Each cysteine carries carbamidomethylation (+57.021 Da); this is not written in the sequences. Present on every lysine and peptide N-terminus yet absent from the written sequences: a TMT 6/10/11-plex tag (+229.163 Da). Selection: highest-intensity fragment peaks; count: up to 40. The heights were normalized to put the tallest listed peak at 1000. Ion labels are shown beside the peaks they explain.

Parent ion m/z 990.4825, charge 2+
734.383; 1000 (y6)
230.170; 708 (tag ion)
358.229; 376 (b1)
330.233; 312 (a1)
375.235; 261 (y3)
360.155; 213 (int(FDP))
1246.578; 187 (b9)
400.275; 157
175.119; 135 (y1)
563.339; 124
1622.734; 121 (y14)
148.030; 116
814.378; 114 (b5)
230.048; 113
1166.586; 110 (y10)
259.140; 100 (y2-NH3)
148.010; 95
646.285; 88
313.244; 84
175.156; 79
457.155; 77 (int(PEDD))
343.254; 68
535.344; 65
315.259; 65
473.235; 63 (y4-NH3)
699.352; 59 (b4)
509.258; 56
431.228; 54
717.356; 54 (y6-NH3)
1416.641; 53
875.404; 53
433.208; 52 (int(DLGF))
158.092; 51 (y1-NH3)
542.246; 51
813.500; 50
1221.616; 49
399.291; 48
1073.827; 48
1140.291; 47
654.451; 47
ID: QPEDDLGFDPFDVTR
Probability: 0.85
Mass error: +1.5 ppm
Explained intensity: 71%
Bonds covered: 6 of 14
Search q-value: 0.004
From protein: CCR4-NOT transcription complex subunit 4 (Cnot4, Q8BT14)
Protein positions: 398-412
Organism: Mus musculus
Measured neutral mass: 1978.950 Da
Order taken from the database: P2-D4, L6-D9, P10-D12, V13-T14

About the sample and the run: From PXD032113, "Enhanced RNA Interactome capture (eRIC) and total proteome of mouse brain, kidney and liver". The sample analysed here came from Mus musculus. Sample details: strain: C57BL/6J; genotype: wild type. Enzyme used for proteolysis: trypsin. Which instrument? Orbitrap Fusion Lumos.